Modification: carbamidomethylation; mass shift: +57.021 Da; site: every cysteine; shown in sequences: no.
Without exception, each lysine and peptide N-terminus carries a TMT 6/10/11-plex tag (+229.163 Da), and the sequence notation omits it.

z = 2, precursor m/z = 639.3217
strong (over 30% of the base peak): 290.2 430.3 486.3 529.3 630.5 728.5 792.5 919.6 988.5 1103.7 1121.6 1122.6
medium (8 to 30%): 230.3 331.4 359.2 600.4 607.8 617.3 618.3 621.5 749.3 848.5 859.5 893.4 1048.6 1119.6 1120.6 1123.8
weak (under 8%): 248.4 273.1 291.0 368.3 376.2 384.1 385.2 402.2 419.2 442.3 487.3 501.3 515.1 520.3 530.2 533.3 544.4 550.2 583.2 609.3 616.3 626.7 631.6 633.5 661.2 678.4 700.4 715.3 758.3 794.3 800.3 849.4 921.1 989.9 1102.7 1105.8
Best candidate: EAVAQMEDR
Reliability: very high
PTMs: only the fixed ones
Monoisotopic mass: 1276.6284 Da
Error: +0.3 ppm
Intensity explained: 56%
Cleavages seen: 8 of 8
Source protein: Alpha-actinin A (PAPYR_10900, A0ABQ8U4V7)
Location: 270-278
Neutral mass: 1276.629 Da
Order not shown by the fragments: none
Peak identities: 290.2 = y2 +DR, 419.2 = y3 +E, 550.2 = y4 +M, 678.4 = y5 +Q, 749.3 = y6 +A, 848.5 = y7 +V, 919.6 = y8 +A, 359.2 = b1 +E, 430.3 = b2 +A, 529.3 = b3 +V, 600.4 = b4 +A, 728.5 = b5 +Q, 859.5 = b6 +M, 988.5 = b7 +E, 1103.7 = b8 +D, 273.1 = y2-NH3, 533.3 = y4-NH3, 501.3 = a3, 630.5 = prec-H2O^2, 530.2 = b3+i, 849.4 = y7+i

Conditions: Sampled organism(s): Paratrimastix pyriformis. The sample: material: cells; tmt channels: differential centrifugation subcellular fractions (LOPIT). Enzymatic digestion was performed using trypsin. Instrument = Orbitrap Fusion; fragmentation = CID. Fragment tolerance: 0.5 m/z.